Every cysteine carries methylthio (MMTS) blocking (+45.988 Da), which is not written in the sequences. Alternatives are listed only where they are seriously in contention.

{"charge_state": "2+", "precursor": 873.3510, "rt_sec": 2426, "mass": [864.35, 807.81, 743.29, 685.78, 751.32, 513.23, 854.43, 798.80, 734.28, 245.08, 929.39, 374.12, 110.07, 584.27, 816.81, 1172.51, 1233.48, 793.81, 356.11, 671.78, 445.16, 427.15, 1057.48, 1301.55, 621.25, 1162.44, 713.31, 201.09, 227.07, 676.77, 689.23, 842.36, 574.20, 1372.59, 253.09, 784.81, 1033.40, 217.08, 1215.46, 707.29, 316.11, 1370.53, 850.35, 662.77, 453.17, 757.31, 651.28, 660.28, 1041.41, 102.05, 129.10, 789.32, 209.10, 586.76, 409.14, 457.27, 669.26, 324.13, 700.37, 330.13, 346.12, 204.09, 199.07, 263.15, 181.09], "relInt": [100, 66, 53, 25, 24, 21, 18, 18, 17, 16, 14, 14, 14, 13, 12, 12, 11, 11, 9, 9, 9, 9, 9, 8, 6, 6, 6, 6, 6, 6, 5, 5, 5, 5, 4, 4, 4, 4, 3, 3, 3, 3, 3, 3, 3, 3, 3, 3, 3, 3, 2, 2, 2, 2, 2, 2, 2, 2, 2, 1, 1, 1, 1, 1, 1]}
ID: EDEAEDKSEEAHDEL
Estimated probability: 99%
Molecular formula: C69H104N18O35
Theoretical neutral mass: 1744.6911 Da
Explained intensity: 85%
Bonds covered: 13 of 14
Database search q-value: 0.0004
Measured neutral mass: 1744.687 Da
Assignments: 513.23 [y4] | 584.27 [y5] | 713.31 [y6] | 842.36 [y7] | 929.39 [y8] | 1057.48 [y9] | 1172.51 [y10] | 586.76 [y10²⁺] | 1301.55 [y11] | 651.28 [y11²⁺] | 1372.59 [y12] | 751.32 [y13²⁺] | 245.08 [b2] | 374.12 [b3] | 445.16 [b4] | 574.20 [b5] | 689.23 [b6] | 1033.40 [b9] | 1162.44 [b10] | 1233.48 [b11] | 1370.53 [b12] | 685.78 [b12²⁺] | 743.29 [b13²⁺] | 807.81 [b14²⁺] | 227.07 [b2-H2O] | 356.11 [b3-H2O] | 427.15 [b4-H2O] | 1215.46 [b11-H2O] | 676.77 [b12-H2O²⁺] | 734.28 [b13-H2O²⁺] | 798.80 [b14-H2O²⁺] | 102.05 [a1] | 217.08 [a2] | 346.12 [a3] | 864.35 [prec-H2O²⁺] | 201.09 [internal EA] | 253.09 [internal HD] | 316.11 [internal DEA] | 324.13 [internal AHD] | 330.13 [internal EAE] | 453.17 [internal EAHD] | 110.07 [immonium H]

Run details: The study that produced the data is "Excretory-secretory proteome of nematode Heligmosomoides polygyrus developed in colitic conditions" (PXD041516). The sample originates from Heligmosomoides polygyrus bakeri. L4 larvae collected 6 days post infection, cultured in vitro by sex; excretory-secretory proteins trypsin digested; LC-MS/MS on LTQ Orbitrap Elite (HCD); Mascot search against NCBInr Nematoda. Sample details: material: excretory-secretory products; time: L4 stage (6 days post infection). Enzyme used for proteolysis: trypsin. Analysis was carried out on LTQ Orbitrap Elite.